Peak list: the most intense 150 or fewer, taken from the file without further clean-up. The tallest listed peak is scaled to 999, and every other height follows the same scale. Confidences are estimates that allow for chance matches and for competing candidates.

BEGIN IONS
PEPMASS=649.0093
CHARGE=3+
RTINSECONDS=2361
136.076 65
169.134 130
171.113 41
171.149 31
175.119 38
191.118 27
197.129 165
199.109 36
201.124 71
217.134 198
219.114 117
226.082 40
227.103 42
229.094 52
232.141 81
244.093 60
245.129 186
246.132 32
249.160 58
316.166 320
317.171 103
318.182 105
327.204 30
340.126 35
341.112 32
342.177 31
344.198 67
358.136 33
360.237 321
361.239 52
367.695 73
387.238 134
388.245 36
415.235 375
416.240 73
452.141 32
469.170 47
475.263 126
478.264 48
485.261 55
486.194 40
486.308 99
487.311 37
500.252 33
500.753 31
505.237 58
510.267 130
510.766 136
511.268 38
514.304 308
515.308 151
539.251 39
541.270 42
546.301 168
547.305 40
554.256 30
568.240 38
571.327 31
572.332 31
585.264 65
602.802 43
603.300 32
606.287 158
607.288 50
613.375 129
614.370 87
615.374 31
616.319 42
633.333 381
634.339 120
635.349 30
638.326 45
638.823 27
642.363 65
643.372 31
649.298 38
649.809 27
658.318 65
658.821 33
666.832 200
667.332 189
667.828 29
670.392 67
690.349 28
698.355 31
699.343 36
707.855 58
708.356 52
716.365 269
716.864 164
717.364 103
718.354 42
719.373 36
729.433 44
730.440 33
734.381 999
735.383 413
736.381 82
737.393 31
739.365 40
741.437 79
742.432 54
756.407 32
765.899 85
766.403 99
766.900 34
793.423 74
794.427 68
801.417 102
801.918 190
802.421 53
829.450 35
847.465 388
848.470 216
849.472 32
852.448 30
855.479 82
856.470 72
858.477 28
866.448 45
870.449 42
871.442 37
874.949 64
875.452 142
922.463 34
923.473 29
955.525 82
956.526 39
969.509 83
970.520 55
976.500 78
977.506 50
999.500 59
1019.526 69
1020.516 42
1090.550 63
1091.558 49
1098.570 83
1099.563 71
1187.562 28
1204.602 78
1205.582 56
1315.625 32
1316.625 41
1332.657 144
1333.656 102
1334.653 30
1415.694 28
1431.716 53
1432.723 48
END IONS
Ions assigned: 360.237 [y(3)], 475.263 [y(4)], 546.301 [y(5)], 633.333 [y(6)], 734.381 [y(7)], 367.695 [y(7)²⁺], 847.465 [y(8)], 976.500 [y(9)], 1090.550 [y(10)], 1204.602 [y(11)], 602.802 [y(11)²⁺], 638.326 [y(12)²⁺], 1332.657 [y(13)], 666.832 [y(13)²⁺], 1431.716 [y(14)], 716.365 [y(14)²⁺], 765.899 [y(15)²⁺], 801.417 [y(16)²⁺], 874.949 [y(17)²⁺], 197.129 [b(2)], 344.198 [b(3)], 415.235 [b(4)], 514.304 [b(5)], 613.375 [b(6)], 670.392 [b(7)], 741.437 [b(8)], 855.479 [b(9)], 969.509 [b(10)], 1098.570 [b(11)], 829.450 [y(8)-H2O], 1187.562 [y(11)-NH3], 1315.625 [y(13)-NH3], 658.318 [y(13)-NH3²⁺], 707.855 [y(14)-NH3²⁺], 866.448 [y(17)-NH3²⁺], 169.134 [a(2)], 387.238 [a(4)], 486.308 [a(5)], 171.113 [internal AV], 191.118 [internal FA-CO], 217.134 [internal PF-CO], 219.114 [internal FA], 226.082 [internal NE-H2O], 229.094 [internal NN], 244.093 [internal NE], 245.129 [internal PF], 316.166 [internal PFA], 318.182 [internal FAV], 327.204 [internal AVVG], 340.126 [internal NNE-H2O], 342.177 [internal VGAN], 358.136 [internal NNE], 571.327 [internal PFAVVG], 246.132 [internal PF isotope], 317.171 [internal PFA isotope], 361.239 [y(3) isotope], 388.245 [a(4) isotope], 416.240 [b(4) isotope], 487.311 [a(5) isotope], 515.308 [b(5) isotope], 547.305 [y(5) isotope], 603.300 [y(11)²⁺ isotope], 634.339 [y(6) isotope], 638.823 [y(12)²⁺ isotope], 658.821 [y(13)-NH3²⁺ isotope], 667.332 [y(13)²⁺ isotope], 667.828 [y(13)²⁺ 2nd isotope], 708.356 [y(14)-NH3²⁺ isotope], 716.864 [y(14)²⁺ isotope], 717.364 [y(14)²⁺ 2nd isotope], 735.383 [y(7) isotope], 736.381 [y(7) 2nd isotope], 766.403 [y(15)²⁺ isotope], 766.900 [y(15)²⁺ 2nd isotope], 801.918 [y(16)²⁺ isotope], 802.421 [y(16)²⁺ 2nd isotope], 848.470 [y(8) isotope], 849.472 [y(8) 2nd isotope], 970.520 [b(10) isotope], 977.506 [y(9) isotope], 1091.558 [y(10) isotope], 1316.625 [y(13)-NH3 isotope], 1333.656 [y(13) isotope], 1334.653 [y(13) 2nd isotope], 1432.723 [y(14) isotope]
Candidate sequences:
* VPFAVVGANNEITSADGRK	very high
Mods: none | Theoretical neutral mass: 1944.0065 Da | Precursor error: -0.2 ppm | Matched intensity: 75% | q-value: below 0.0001 | From protein: Septin-type G domain-containing protein (FUG_LOCUS541750, A0A4U9EYT7) | Position in protein: 387-405 | Measured neutral mass: 1944.006 Da | Order not shown by the fragments: V1-P2, G17-K19

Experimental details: Species of origin: Fusarium graminearum. Sample conditions: extract: stress granule-enriched fraction. Enzyme: trypsin. Instrument used: Q Exactive.